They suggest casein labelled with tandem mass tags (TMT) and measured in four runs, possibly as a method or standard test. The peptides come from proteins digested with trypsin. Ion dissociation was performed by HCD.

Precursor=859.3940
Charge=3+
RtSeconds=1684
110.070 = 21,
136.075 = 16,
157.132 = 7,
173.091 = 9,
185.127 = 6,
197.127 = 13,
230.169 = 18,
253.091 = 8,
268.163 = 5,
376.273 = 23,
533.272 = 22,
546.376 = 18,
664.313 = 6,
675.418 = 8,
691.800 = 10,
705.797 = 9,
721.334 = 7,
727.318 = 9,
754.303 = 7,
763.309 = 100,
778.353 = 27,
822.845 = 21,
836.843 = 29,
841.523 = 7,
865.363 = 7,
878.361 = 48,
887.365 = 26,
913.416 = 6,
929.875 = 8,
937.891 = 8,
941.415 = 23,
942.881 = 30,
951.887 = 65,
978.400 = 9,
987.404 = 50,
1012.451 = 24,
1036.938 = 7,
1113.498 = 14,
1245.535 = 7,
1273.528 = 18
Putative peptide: [+229.1629]-TSDMGGYATC[+57.0215]HDFTEAVITALS (confident)
Formula: C107[13C]4H171N26[15N]O39S2
Precursor mass error: -6.7 ppm
Bond coverage: 15 of 21
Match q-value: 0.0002
Measured neutral mass: 2575.160 Da
Explained peaks:
* 763.309 = b12++
* 951.887 = b15++
* 987.404 = b16++
* 878.361 = b14-H2O++
* 942.881 = b15-H2O++
* 836.843 = b13++
* 778.353 = b6
* 887.365 = b14++
* 1012.451 = b8
* 941.415 = b7
* 533.272 = b3
* 110.070 = H immonium
* 230.169 = whole tag
* 1273.528 = b10
* 136.075 = Y immonium
* 1113.498 = b9
* 705.797 = b11++
* 978.400 = b16-H2O++
* 173.091 = int. AT
* 253.091 = int. HD
* 754.303 = b12-H2O++
* 157.132 = int. AL-CO
* 1036.938 = b17++
* 721.334 = b5
* 1245.535 = a10
* 913.416 = a7
* 185.127 = int. AL
* 664.313 = b4